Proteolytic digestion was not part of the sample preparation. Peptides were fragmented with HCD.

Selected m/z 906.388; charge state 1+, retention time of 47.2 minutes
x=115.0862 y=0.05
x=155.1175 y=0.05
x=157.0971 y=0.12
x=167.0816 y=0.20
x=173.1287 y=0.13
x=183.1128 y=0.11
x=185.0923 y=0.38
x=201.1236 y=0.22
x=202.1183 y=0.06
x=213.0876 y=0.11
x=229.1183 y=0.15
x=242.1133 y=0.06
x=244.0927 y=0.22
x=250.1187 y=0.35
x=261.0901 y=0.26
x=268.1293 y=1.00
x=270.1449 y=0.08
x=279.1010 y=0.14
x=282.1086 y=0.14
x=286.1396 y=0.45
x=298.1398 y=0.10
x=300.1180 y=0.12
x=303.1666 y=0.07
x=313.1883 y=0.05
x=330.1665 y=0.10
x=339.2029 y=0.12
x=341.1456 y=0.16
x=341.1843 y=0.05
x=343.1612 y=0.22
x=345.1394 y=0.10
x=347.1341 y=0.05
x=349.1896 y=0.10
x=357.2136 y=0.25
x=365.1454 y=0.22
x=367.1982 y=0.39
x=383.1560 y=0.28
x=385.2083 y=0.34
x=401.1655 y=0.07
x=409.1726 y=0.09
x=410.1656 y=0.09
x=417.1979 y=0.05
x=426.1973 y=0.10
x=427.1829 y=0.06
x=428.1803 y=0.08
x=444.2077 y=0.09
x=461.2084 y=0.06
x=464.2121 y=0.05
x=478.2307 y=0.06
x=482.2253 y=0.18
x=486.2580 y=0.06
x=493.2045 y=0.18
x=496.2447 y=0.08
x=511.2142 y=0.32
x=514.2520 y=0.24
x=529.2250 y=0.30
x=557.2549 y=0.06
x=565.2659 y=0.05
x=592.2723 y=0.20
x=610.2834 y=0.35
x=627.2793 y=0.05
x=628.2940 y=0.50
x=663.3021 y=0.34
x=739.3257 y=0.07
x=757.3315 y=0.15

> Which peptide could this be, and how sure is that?
GADPSTVEM
Estimated confidence: 99%

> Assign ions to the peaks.
244.0927 b(3)+, 261.0901 y(2)-H2O+, 268.1293 int PST-H2O, 279.1010 y(2)+, 282.1086 int DPS-H2O, 286.1396 int PST, 300.1180 int DPS, 330.1665 int TVE, 341.1456 b(4)+, 385.2083 int PSTV, 401.1655 int DPST, 410.1656 b(5)-H2O+, 417.1979 int STVE, 428.1803 b(5)+, 461.2084 y(4)-H2O+, 511.2142 b(6)-H2O+, 514.2520 int PSTVE, 529.2250 b(6)+, 610.2834 b(7)-H2O+, 628.2940 b(7)+, 663.3021 y(6)+, 739.3257 b(8)-H2O+, 757.3315 b(8)+